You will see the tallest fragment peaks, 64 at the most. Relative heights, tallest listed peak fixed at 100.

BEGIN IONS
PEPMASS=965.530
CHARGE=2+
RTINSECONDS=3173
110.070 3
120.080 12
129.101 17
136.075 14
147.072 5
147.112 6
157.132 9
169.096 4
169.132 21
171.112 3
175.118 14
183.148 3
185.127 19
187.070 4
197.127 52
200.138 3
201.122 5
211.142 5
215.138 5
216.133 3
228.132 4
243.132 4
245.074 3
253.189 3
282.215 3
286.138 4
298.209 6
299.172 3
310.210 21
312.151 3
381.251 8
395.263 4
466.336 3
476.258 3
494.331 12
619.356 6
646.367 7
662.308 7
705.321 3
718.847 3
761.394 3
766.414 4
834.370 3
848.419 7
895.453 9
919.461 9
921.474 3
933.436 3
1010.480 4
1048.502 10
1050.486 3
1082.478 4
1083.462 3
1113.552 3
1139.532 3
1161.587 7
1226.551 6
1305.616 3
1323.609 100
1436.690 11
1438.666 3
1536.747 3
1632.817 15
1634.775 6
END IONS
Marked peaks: 175.118 [y1] | 619.356 [y5] | 766.414 [y6] | 895.453 [y7] | 1010.480 [y8] | 1139.532 [y9] | 1226.551 [y10] | 1323.609 [y11] | 662.308 [y11^2] | 1436.690 [y12] | 718.847 [y12^2] | 1632.817 [y14] | 185.127 [b2] | 298.209 [b3] | 395.263 [b4] | 494.331 [b5] | 1305.616 [y11-H2O] | 921.474 [y16-NH3^2] | 157.132 [a2] | 466.336 [a5] | 169.132 [int. PV-CO] | 183.148 [int. LP-CO] | 197.127 [int. PV] | 211.142 [int. LP] | 245.074 [int. ED] | 310.210 [int. LPV] | 120.080 [imm. F] | 136.075 [imm. Y]
Match: ALLPVIPSEDEFPYAIR [90%]
PTMs: none | Elemental formula: C91H140N20O26 | Calculated monoisotopic mass: 1929.0248 Da | Explained intensity: 69% | Cleavages seen: 12 of 16 | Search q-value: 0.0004 | Order not shown by the fragments: A1-L2, P13-I16

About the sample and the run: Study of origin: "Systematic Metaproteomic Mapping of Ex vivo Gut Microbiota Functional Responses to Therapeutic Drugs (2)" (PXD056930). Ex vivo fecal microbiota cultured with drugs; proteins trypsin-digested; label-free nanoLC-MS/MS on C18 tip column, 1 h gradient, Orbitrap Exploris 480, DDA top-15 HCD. The sample: organism: human gut metagenome; material: feces (ex vivo cultured gut microbiota). Proteins were cut into peptides with trypsin. MS/MS on Orbitrap Exploris 480, fragmentation by HCD.